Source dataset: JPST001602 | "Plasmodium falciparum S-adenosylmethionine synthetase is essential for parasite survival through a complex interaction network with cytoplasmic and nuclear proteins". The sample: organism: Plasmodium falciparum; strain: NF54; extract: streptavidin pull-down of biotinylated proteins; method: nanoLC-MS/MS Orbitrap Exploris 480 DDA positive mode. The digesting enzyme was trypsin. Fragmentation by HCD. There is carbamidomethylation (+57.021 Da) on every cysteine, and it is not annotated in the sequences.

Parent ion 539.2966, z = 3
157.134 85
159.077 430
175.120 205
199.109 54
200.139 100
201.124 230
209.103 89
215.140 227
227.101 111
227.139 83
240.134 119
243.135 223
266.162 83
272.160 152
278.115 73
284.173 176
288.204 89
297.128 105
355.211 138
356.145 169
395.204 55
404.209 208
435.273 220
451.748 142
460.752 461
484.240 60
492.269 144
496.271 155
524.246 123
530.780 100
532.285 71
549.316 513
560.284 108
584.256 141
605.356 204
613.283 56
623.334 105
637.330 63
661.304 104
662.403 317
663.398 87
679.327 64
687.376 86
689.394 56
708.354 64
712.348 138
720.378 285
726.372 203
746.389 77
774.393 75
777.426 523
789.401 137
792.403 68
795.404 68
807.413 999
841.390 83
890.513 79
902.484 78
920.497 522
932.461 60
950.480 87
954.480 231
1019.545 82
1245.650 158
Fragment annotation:
y1	175.120
y2	288.204
y3	435.273
y4	549.316
y5	662.403
y6	777.426
y7	890.513
y8	1019.545
y10	1245.650
y10^2	623.334
y11^2	687.376
b2	243.135
b6	726.372
b8	954.480
y4-NH3	532.285
b6-H2O	708.354
a2	215.140
int(PEE)	356.145
int(EKPE)	484.240
int(PEEID)	584.256
Likeliest peptide: IEKPEEIDINFIR, secure, 99%
Modifications: none
Elemental formula: C73H118N18O23
Error: +3.9 ppm
Neutral mass: 1614.868 Da
Stretches of unproven order: I1-E2, P4-E5